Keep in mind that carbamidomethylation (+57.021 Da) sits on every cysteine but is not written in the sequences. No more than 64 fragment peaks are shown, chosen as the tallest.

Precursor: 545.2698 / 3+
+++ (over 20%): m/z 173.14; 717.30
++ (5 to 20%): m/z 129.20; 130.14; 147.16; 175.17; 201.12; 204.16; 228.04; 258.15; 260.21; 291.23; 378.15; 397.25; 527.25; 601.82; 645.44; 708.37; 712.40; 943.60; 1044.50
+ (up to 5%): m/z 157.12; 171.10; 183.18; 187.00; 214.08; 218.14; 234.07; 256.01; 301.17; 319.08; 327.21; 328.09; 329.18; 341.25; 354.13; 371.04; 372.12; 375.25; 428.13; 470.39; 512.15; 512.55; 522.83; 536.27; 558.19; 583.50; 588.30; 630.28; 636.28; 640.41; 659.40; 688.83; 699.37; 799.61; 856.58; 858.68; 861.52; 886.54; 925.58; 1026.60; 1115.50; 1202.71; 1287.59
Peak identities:
y1 +K 147.16
y2 +L 260.21
y3 +H 397.25
y5 +KD 640.41
y7 +DT 856.58
y8 +S 943.60
y9 +T 1044.50
y9^2 522.83
y10 +A 1115.50
y11 +S 1202.71
y11^2 601.82
y12^2 +S 645.44
y14^2 +GS 717.30
b2 +SL 201.12
b3 +G 258.15
b2-H2O 183.18
b4-H2O 327.21
a2 173.14
Peptide: SLGSSSATSDTKDHLK (prob. 0.99)
Modifications: none
Molecular formula: C66H112N20O28
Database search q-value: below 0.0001
Protein's organism: Prymnesium parvum
Residues whose order the peaks leave open: S1-L2, D10-T11, K12-D13

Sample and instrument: The biological material was derived from Prymnesium parvum. Digest: trypsin. Instrument used: Orbitrap Fusion. Fragmentation used: HCD. Fragment m/z values are accurate only to about 0.5.